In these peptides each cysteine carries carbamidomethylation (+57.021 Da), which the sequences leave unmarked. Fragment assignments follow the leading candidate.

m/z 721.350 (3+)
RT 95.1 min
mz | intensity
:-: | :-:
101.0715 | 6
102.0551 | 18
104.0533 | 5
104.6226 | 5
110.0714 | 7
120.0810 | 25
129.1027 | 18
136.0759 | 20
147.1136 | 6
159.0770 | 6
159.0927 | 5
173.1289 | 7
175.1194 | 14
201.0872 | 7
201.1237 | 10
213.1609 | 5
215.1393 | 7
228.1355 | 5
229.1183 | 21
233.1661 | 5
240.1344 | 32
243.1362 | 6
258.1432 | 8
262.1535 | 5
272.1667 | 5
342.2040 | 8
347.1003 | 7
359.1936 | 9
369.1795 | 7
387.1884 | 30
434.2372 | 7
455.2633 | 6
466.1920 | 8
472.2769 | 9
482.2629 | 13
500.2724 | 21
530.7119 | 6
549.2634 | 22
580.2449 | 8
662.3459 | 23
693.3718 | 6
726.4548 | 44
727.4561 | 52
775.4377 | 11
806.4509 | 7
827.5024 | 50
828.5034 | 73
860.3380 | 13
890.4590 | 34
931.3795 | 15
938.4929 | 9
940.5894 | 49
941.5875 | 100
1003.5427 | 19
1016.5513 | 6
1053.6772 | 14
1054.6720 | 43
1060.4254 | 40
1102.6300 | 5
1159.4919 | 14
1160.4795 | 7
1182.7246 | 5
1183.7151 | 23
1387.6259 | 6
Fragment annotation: 175.1194 is y1 +R; 262.1535 is y2 +S; 434.2372 is y4 +TA; 549.2634 is y5 +D; 662.3459 is y6 +L; 775.4377 is y7 +L; 890.4590 is y8 +D; 1003.5427 is y9 +L; 1102.6300 is y10 +V; 860.3380 is b7; 931.3795 is b8 +A; 466.1920 is b8²⁺; 1060.4254 is b9 +E; 530.7119 is b9²⁺; 1159.4919 is b10 +V; 580.2449 is b10²⁺; 1387.6259 is b12 +LD; 342.2040 is int. EVL; 102.0551 is Imm-E; 110.0714 is Imm-H; 136.0759 is Imm-Y
Likeliest peptide: HYEVDTDAEVLDLLDTASR
Confidence: 99%
Intensity explained: 28% | Cleavages seen: 11 of 18 | Measured neutral mass: 2161.028 Da | Order not shown by the fragments: H1-D7, T16-A17

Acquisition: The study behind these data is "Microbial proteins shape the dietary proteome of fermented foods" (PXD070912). Experimental condition: material: tempeh; extract: SDS lysate, S-Trap tryptic peptides. For digestion, trypsin was used. Mass spectrometer Orbitrap Exploris 480, fragmentation HCD.